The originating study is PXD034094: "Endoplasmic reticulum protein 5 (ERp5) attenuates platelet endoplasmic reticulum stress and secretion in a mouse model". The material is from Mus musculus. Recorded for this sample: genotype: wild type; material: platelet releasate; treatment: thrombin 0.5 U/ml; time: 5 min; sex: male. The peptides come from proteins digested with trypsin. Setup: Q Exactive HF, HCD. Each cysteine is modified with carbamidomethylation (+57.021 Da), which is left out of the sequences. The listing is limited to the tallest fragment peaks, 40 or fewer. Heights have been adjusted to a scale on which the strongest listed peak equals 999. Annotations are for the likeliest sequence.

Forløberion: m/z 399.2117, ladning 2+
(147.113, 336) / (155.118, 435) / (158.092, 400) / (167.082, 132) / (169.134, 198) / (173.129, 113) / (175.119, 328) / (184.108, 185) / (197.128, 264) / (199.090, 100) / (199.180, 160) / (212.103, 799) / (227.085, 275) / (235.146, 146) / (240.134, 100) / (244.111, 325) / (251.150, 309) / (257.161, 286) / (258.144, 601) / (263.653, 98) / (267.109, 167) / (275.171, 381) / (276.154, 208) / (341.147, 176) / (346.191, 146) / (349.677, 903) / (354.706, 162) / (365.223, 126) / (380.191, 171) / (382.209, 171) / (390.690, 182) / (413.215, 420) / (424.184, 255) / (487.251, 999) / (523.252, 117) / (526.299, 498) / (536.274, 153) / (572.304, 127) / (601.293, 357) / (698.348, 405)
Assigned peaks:
* 487.25 = y4
* 349.68 = y6 2+
* 258.14 = y2-NH3
* 698.35 = y6
* 275.17 = y2
* 601.29 = y5
* 147.11 = y1
* 257.16 = y2-H2O
* 197.13 = b2
* 424.18 = int(PNPD)
* 169.13 = a2
* 341.15 = int(PDQ)
* 523.25 = b5
ID: VPNPDQK (near certain)
Chemical formula: C34H56N10O12
Precursor mass error: +1.2 ppm
Intensity explained: 45%
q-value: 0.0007
Precursor neutral mass: 796.409 Da
Cleavage: one end was not made by the enzyme